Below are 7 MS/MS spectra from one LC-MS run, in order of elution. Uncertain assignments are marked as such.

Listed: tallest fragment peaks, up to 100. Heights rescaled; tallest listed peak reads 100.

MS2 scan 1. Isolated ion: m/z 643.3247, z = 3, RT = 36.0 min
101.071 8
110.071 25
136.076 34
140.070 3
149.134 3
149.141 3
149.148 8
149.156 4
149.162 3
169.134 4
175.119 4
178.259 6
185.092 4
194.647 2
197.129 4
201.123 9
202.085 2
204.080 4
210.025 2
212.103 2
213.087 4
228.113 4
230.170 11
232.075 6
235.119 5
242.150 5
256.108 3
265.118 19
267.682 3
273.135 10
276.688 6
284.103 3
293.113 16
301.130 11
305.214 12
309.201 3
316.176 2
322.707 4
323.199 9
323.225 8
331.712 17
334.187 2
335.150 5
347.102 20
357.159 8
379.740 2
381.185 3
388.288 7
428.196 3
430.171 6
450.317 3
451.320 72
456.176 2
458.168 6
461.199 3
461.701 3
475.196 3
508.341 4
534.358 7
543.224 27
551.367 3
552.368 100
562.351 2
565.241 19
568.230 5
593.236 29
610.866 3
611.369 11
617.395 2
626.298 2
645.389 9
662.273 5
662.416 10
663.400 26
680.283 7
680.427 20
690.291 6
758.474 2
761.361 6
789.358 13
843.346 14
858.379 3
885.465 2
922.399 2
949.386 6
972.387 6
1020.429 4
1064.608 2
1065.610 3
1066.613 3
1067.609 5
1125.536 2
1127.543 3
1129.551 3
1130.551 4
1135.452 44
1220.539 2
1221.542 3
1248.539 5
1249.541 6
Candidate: YEYHPVC[Carbamidomethyl]ADLQTK[TMTpro], near certain
Mods: carbamidomethylation on C7 and a TMTpro tag on K13; Source protein: MICOS complex subunit Mic19 (Chchd3, Q9CRB9)
Ion assignments:
ion	m/z
y1	451.320
y2	552.368
y2++	276.688
y3	680.427
b2	293.113
b3	456.176
b4	593.236
b5	690.291
b6	789.358
b7	949.386
b7++	475.196
b8	1020.429
b9	1135.452
b9++	568.230
b10	1248.539
y2-H2O	534.358
y2-H2O++	267.682
y3-H2O	662.416
y3-NH3	663.400
y3-H2O++	331.712
b11-NH3++	680.283
a2	265.118
a4	565.241
a6	761.361
a10	1220.539
internal PV-CO	169.134
internal PV	197.129
internal C[Carbamidomethyl]A-CO	204.080
internal C[Carbamidomethyl]A	232.075
internal HP	235.119
internal LQ	242.150
internal YH-CO	273.135
internal YH	301.130
internal HPV	334.187
internal C[Carbamidomethyl]AD	347.102
internal PVC[Carbamidomethyl]	357.159
internal PVC[Carbamidomethyl]A	428.196
internal EYH	430.171
internal PVC[Carbamidomethyl]AD	543.224
imm Q	101.071
imm H	110.071
imm Y	136.076
cleaved tag	305.214
a10 13C	1221.542
b10 13C	1249.541

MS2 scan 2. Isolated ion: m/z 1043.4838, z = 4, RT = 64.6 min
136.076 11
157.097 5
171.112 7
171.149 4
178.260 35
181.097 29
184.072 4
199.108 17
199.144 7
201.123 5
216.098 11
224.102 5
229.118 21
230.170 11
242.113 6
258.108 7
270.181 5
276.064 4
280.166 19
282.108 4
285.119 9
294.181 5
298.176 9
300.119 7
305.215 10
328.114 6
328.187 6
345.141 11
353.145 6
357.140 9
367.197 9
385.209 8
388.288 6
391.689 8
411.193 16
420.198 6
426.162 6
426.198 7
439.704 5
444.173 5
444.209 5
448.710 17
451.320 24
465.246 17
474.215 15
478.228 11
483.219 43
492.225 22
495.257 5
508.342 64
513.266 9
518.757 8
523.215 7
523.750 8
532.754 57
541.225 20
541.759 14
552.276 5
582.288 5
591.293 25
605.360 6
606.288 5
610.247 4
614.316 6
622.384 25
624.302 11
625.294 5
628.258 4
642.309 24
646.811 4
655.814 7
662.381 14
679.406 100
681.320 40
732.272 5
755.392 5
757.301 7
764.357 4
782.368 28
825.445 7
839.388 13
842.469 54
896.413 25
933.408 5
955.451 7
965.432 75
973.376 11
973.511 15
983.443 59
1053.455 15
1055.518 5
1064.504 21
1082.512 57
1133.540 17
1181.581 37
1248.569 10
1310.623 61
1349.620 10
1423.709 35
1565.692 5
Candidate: [TMTpro]-C[Carbamidomethyl]SETGGSVVELPTVSQEPSGPSDSETDC[Carbamidomethyl]MYGNGK[TMTpro] as its M+1 isotope, very likely
Mods: a TMTpro tag on the N-terminus, carbamidomethylation on C1, carbamidomethylation on C28 and a TMTpro tag on K34; Source protein: Plasminogen (Plg, P20918)
Ion assignments:
ion	m/z
y1	451.320
y2	508.342
y3	622.384
y4	679.406
y5	842.469
y6	973.511
y7	1133.540
y8	1248.569
y9	1349.620
y11	1565.692
y17++	1053.455
b1	465.246
b2	552.276
b3	681.320
b4	782.368
b5	839.388
b6	896.413
b7	983.443
b8	1082.512
b9	1181.581
b10	1310.623
b11	1423.709
y3-NH3	605.360
y4-NH3	662.381
y5-NH3	825.445
b4-H2O	764.357
b7-H2O	965.432
b8-H2O	1064.504
a7	955.451
internal PT-CO	171.112
internal VV-CO	171.149
internal PT-H2O	181.097
internal PT	199.108
internal VV	199.144
internal TV	201.123
internal SQ	216.098
internal PSG-H2O	224.102
internal VE	229.118
internal PSG	242.113
internal QE	258.108
internal DC[Carbamidomethyl]	276.064
internal PTV-H2O	280.166
internal PSD-H2O	282.108
internal PTV	298.176
internal PSD	300.119
internal VVE	328.187
internal SQE	345.141
internal GPSD	357.140
internal PTVS	385.209
internal PSGPS	426.198
internal VSQE	444.209
internal PTVSQ	513.266
internal PSGPSD	541.225
internal PTVSQE	642.309
imm Y	136.076
cleaved tag	305.215

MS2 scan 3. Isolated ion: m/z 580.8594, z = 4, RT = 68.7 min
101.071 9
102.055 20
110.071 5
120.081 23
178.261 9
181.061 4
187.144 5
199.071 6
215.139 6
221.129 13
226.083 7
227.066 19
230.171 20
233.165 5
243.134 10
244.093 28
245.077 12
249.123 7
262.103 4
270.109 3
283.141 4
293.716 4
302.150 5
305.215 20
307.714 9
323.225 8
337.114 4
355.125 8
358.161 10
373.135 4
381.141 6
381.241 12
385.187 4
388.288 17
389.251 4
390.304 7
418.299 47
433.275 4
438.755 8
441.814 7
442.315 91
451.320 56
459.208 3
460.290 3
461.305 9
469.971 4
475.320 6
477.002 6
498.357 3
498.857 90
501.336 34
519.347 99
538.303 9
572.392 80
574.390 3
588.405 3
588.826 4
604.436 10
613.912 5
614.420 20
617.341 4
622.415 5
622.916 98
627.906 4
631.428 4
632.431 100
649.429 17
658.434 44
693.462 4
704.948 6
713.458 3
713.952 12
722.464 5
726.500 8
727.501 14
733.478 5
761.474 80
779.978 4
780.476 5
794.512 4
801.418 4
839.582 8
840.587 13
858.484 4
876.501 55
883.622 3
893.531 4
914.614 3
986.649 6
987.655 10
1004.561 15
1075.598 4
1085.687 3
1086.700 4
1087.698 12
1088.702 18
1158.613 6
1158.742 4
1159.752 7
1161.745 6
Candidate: [TMTpro]-LTLEDQATFIK[TMTpro]K[TMTpro] as its M+1 isotope, near certain
Mods: a TMTpro tag on the N-terminus, a TMTpro tag on K11 and a TMTpro tag on K12; Source protein: Dystroglycan 1 (Dag1, Q62165)
Ion assignments:
ion	m/z
y1	451.320
y2	883.622
y2++	442.315
y3++	498.857
y4++	572.392
y5++	622.916
y6++	658.434
y7++	722.464
y8++	779.978
b1	418.299
b2	519.347
b3	632.431
b4	761.474
b5	876.501
b6	1004.561
b7	1075.598
y5-H2O++	613.912
y6-H2O++	649.429
y7-H2O++	713.458
y7-NH3++	713.952
b2-H2O	501.336
b3-H2O	614.420
b5-H2O	858.484
a1	390.304
a3	604.436
a4	733.478
internal TL-CO	187.144
internal TL	215.139
internal TF-CO	221.129
internal ED-H2O	227.066
internal LE	243.134
internal DQ	244.093
internal ED	245.077
internal TF	249.123
internal EDQ-H2O	355.125
internal LED	358.161
internal EDQ	373.135
internal TLED	459.208
internal FIK[TMTpro]	693.462
internal TFIK[TMTpro]	794.512
imm Q	101.071
imm E	102.055
imm F	120.081
cleaved tag	305.215
y8++ 13C	780.476

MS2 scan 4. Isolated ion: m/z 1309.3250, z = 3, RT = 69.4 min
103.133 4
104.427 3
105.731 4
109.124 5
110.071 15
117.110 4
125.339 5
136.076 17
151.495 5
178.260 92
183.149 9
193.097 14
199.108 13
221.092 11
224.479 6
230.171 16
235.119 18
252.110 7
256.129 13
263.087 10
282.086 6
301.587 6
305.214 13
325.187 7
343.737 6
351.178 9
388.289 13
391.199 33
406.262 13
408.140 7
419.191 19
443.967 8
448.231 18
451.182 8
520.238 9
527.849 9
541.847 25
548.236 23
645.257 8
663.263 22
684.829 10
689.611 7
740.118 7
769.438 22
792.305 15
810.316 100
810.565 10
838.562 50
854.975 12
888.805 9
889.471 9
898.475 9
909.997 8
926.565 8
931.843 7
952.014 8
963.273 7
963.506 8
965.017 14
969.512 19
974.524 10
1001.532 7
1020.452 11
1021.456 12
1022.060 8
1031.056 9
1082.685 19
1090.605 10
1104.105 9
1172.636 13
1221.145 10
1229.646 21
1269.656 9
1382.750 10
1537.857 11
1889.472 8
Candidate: [TMTpro]-TK[TMTpro]PFPWGDGNHTLFHNPHVNPLPTGYEDE as its M+1 isotope, likely or [TMTpro]-TK[TMTpro]PFPWGDGNHTLFHNPHVN[Deamidated]PLPTGYEDE, long shot
The 1 Da shift has two readings: isotope or deamidation.
Source protein: Cytochrome c oxidase subunit 6A1, mitochondrial (Cox6a1, P43024)
Ion assignments for the leading candidate:
ion	m/z
y2	263.087
y7	810.316
y9	1020.452
b1	406.262
b2	838.562
b4	1082.685
b4++	541.847
b8	1537.857
b8++	769.438
b10++	854.975
b14++	1104.105
b15++	1172.636
b16++	1229.646
b28++	1889.472
y7-H2O	792.305
b12-H2O++	965.017
b13-NH3++	1022.060
b16-NH3++	1221.145
b17-NH3++	1269.656
a2	810.565
internal GY-CO	193.097
internal PT	199.108
internal GY	221.092
internal PH	235.119
internal NH	252.110
internal PTG	256.129
internal NPL	325.187
internal HVN	351.178
internal YED	408.140
internal PTGY	419.191
internal NPHV	448.231
internal TGYE	451.182
internal PTGYE	548.236
internal PTGYED	663.263
imm H	110.071
imm Y	136.076
cleaved tag	305.214
y9 13C	1021.456

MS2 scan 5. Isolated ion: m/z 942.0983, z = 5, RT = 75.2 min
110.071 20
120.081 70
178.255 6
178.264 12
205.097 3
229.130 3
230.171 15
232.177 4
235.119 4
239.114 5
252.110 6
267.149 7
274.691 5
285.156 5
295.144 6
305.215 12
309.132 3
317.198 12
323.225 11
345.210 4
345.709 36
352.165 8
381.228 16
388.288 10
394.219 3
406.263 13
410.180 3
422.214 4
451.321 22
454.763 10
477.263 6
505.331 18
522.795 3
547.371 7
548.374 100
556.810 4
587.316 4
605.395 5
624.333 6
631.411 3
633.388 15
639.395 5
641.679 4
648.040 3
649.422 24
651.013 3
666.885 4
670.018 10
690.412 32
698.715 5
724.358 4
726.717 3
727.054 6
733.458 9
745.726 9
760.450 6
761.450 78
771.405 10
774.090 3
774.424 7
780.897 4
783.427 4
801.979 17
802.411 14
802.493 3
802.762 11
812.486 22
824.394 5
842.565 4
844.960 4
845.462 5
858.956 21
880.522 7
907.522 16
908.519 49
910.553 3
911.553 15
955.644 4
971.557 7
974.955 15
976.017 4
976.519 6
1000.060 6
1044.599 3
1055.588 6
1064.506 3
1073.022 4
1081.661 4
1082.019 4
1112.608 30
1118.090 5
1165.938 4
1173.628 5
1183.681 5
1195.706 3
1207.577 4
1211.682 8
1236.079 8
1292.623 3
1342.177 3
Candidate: [TMTpro]-TVQGAFFGVPVYK[TMTpro]DHENC[Carbamidomethyl]ISGEDITHNGIVYTPK[TMTpro] as its M+1 isotope, very likely or [TMTpro]-TVQGAFFGVPVYK[TMTpro]DHEN[Deamidated]C[Carbamidomethyl]ISGEDITHNGIVYTPK[TMTpro], long shot
The 1 Da shift has two readings: isotope or deamidation.
Mods: a TMTpro tag on the N-terminus, a TMTpro tag on K13, carbamidomethylation on C18 and a TMTpro tag on K34; Source protein: Pregnancy zone protein (Pzp, Q61838)
Ion assignments for the leading candidate:
ion	m/z
y1	451.321
y2	548.374
y2++	274.691
y3	649.422
y4	812.486
y5	911.553
y7	1081.661
y8	1195.706
y9++	666.885
b1	406.263
b2	505.331
b3	633.388
b4	690.412
b5	761.450
b6	908.519
b7	1055.588
b8	1112.608
b9	1211.682
y3-H2O	631.411
a3	605.395
a5	733.458
a6	880.522
a9	1183.681
internal FG	205.097
internal TH	239.114
internal HN	252.110
internal FF-CO	267.149
internal VQG	285.156
internal FF	295.144
internal HNG	309.132
internal FFG	352.165
internal THNG	410.180
internal HNGI	422.214
internal PVYK[TMTpro]D	907.522
imm H	110.071
imm F	120.081
cleaved tag	305.215

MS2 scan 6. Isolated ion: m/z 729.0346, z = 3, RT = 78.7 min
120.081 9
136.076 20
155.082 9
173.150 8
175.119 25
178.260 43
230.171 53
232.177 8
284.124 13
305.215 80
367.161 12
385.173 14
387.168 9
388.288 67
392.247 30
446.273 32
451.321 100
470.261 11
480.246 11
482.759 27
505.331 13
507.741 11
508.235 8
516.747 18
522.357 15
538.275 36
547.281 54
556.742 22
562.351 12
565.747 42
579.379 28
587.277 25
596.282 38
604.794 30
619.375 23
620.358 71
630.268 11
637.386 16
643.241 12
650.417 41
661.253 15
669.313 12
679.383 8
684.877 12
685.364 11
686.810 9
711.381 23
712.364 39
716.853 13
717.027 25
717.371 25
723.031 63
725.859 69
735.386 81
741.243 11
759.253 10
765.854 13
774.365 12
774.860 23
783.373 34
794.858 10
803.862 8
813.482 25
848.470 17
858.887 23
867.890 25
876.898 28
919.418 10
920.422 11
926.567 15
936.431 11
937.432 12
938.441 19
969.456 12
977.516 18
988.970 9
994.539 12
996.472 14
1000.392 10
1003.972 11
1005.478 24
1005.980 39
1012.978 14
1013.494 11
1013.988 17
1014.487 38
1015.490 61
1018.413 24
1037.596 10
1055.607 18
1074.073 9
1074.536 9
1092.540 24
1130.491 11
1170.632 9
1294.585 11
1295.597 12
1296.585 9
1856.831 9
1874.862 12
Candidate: [TMTpro]-SIDDLEDELYAQK[TMTpro] plus a calcium ion in place of two protons (+37.947 Da), site not determined, very likely
Source protein: Tropomyosin alpha-1 chain (Tpm1, P58771)
Ion assignments:
ion	m/z
y1	451.321
y2	579.379
y3	650.417
y4	813.482
y5	926.567
y6	1055.607
y7++	604.794
y8++	669.313
y9++	725.859
y10++	783.373
b1	392.247
b2	505.331
b3	620.358
b4	735.386
b5	848.470
b6	977.516
b7	1130.491
y2-NH3	562.351
y6-H2O	1037.596
y7-NH3++	596.282
y9-H2O++	716.853
y10-H2O++	774.365
y10-NH3++	774.860
b4-H2O	717.371
p-H2O+++	723.031
imm Y	136.076
cleaved tag	305.215

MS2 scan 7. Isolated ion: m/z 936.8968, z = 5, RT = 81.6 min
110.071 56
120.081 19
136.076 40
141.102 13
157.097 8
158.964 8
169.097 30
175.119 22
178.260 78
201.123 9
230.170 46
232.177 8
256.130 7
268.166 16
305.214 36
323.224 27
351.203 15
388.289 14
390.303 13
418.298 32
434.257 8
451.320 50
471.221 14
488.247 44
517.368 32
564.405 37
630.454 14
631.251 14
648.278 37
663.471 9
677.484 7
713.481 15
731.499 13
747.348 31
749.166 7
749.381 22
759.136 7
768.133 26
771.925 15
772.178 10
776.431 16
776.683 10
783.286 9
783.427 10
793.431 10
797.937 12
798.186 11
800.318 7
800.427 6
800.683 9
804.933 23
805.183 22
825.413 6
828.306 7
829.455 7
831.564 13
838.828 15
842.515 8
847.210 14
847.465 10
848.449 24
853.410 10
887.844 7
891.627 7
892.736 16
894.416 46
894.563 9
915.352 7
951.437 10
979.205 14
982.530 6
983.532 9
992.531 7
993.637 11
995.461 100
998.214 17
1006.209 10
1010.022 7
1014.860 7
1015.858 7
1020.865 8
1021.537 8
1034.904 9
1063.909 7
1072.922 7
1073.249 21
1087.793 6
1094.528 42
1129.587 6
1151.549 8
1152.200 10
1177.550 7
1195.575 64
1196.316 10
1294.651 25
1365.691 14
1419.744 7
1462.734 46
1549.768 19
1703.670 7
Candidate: [TMTpro]-LVLTYVK[TMTpro]EEGEK[TMTpro]PDFC[Carbamidomethyl]NGHSPAVTVTFVC[Carbamidomethyl]PSER as its M+2 isotope, toss-up or [TMTpro]-LVLTYVK[TMTpro]EEGEK[TMTpro]PDFC[Carbamidomethyl]N[Deamidated]GHSPAVTVTFVC[Carbamidomethyl]PSER as its M+1 isotope, toss-up
The 1 Da shift has two readings: isotope or deamidation.
Source protein: Cation-independent mannose-6-phosphate receptor (Igf2r, Q07113)
Ion assignments for the leading candidate:
ion	m/z
y1	175.119
y4	488.247
y5	648.278
y6	747.348
y7	894.416
y8	995.461
y9	1094.528
y10	1195.575
y11	1294.651
y12	1365.691
y13	1462.734
y14	1549.768
b1	418.298
b2	517.368
b3	630.454
b4	731.499
b5	894.563
b6	993.637
b9++	842.515
b12+++	768.133
b14+++	838.828
b15+++	887.844
b17+++	979.205
b18+++	998.214
b20+++	1072.922
y4-NH3	471.221
y5-NH3	631.251
a1	390.303
internal PA-CO	141.102
internal PA	169.097
internal VT	201.123
internal SPA	256.130
internal PAV	268.166
imm H	110.071
imm F	120.081
imm Y	136.076
cleaved tag	305.214
b20+++ 13C	1073.249

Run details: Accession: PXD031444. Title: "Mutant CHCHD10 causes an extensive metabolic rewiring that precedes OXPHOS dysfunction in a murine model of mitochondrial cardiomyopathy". Source organism: Mus musculus. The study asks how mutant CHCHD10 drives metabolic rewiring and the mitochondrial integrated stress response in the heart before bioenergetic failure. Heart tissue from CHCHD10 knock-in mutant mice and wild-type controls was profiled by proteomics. Recorded for this sample: material: heart. Enzymatic digestion was performed using trypsin. Tandem mass spectra were obtained on Orbitrap Fusion Lumos by means of HCD fragmentation.